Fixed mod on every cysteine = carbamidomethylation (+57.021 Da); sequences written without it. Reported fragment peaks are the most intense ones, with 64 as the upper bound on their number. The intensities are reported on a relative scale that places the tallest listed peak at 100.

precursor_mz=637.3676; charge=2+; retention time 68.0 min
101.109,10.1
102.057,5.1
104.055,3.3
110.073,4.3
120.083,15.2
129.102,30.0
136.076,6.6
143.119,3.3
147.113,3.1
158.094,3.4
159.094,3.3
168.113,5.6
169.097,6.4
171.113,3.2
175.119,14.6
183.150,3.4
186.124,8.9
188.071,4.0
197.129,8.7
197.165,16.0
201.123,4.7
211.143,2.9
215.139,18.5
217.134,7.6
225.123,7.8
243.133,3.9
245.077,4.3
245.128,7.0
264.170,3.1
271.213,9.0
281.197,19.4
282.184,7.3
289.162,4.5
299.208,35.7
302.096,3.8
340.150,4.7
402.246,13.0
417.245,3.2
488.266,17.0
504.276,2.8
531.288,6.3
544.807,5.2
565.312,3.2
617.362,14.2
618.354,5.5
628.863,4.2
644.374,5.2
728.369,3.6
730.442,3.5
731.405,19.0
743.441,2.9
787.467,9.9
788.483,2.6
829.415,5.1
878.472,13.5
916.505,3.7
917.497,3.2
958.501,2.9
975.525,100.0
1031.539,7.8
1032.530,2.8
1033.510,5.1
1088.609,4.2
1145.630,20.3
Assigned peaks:
a1 101.11
Imm-F 120.08
internal-GL-CO 143.12
y1-NH3 158.09
b2-H2O 168.11
b2-NH3 169.10
internal-GL 171.11
y1 175.12
internal-LP-CO 183.15
b2 186.12
internal-SL 201.12
internal-LP 211.14
internal-PF-CO 217.13
internal-PF 245.13
a3 271.21
b3-H2O 281.20
b3-NH3 282.18
y3 289.16
b3 299.21
y4 402.25
y9++ 488.27
y5 531.29
y10++ 544.81
y6 644.37
y7 731.41
b7 743.44
y8 878.47
y9-NH3 958.50
y9 975.53
y10 1088.61
y11 1145.63
Match: KGLPFSLELGGR
Posterior probability: 99%
Runners-up: none
Modifications: none
Molecular formula: C58H96N16O16
Monoisotopic mass: 1272.7190 Da
Precursor error: +1.3 ppm
Bond coverage: 10 of 11
Protein match: Outer membrane protein beta-barrel domain-containing protein (MXAN_5809, Q1D077)
Location: 113-124
Species: Myxococcus xanthus
Observed mass: 1272.721 Da
Residues whose order the peaks leave open: none
Likely co-fragmented peptide: ELGFTYYGIGR (2+, m/z 638.32): b2 243.13, y5 565.31, y6 728.37, y7 829.42, y9 1033.51

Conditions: organism=Myxococcus xanthus DK 1622. The digestion used trypsin. Run on Q Exactive.